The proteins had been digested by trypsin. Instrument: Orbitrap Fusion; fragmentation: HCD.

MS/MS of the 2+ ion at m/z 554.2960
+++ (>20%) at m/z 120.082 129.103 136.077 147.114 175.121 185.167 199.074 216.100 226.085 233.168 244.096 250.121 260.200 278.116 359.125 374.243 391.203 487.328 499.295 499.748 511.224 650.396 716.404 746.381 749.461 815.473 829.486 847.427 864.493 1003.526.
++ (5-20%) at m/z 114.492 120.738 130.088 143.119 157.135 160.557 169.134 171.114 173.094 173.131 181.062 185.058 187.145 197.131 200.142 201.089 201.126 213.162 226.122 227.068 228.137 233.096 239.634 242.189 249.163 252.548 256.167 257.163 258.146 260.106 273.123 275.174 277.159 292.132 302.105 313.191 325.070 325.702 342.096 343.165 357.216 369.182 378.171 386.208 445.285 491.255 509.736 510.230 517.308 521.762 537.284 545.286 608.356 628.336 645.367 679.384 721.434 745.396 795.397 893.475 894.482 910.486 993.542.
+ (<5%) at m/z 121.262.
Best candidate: NEDVYLNLK - 99%
Calculated mass: 1106.5608 Da; Mass error: +15.0 ppm; Share of listed intensity explained: 40%; Bonds covered: 8 of 8; Measured neutral mass: 1106.577 Da; Order not fixed by the main ion series: none
Fragment assignments:
Y immonium	136.077
y(5)	650.396
y(7)	864.493
a(2)	216.100
b(2)	244.096
YLN internal	391.203
b(3)	359.125
y(4)	487.328
y(6)	749.461
y(1)	147.114
y(1)-H2O	129.103
y(3)	374.243
b(2)-H2O	226.085
y(2)	260.200
y(8)	993.542
y(1)-NH3	130.088
b(3)-NH3	342.096
DVY internal	378.171
b(2)-NH3	227.068
DVYL internal	491.255
y(5)^2	325.702
y(3)-NH3	357.216
precursor-H2O^2	545.286
y(2)-H2O	242.189